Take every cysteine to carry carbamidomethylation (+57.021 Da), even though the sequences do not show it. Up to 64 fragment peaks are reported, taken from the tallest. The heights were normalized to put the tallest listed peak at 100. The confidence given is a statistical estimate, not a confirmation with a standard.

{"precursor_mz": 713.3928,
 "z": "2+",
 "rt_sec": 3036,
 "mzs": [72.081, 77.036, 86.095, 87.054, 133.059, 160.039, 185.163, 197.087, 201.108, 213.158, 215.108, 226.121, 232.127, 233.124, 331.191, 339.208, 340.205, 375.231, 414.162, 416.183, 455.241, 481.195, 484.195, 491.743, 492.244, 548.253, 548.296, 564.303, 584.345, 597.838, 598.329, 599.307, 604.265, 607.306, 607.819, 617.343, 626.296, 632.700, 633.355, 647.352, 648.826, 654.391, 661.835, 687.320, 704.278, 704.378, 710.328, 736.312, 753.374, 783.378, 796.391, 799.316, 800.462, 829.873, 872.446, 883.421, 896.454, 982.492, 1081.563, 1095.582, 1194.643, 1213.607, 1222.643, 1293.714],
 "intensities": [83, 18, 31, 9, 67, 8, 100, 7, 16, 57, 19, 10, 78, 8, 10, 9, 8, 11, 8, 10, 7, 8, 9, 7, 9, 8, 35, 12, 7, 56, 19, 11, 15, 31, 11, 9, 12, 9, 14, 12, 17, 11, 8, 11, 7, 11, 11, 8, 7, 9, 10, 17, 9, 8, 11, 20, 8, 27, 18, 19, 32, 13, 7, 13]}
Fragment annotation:
Imm-V	72.081
Imm-L/I	86.095
Imm-N	87.054
y1	133.059
a2	185.163
b2	213.158
y2	232.127
y3	331.191
b10(2+)	491.743
b11(2+)	548.296
y12(2+)	607.306
b13(2+)	647.352
parent-H2O(2+)	704.378
y7	800.462
b10	982.492
b11	1095.582
b12	1194.643
y12	1213.607
b13	1293.714
Putative peptide: VISGPGDKPMIVVN (prob. 0.80); alternatively other (prob. 0.20)

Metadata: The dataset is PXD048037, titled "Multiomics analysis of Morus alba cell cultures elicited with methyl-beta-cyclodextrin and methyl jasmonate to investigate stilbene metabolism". The analysed material came from Morus alba. Recorded for this sample: material: suspension culture cells; extract: total protein, phenol extraction, tryptic digest. Proteolysis was carried out with trypsin. For these measurements the instrument was 6550 iFunnel Q-TOF LC/MS and fragmentation was done by CID.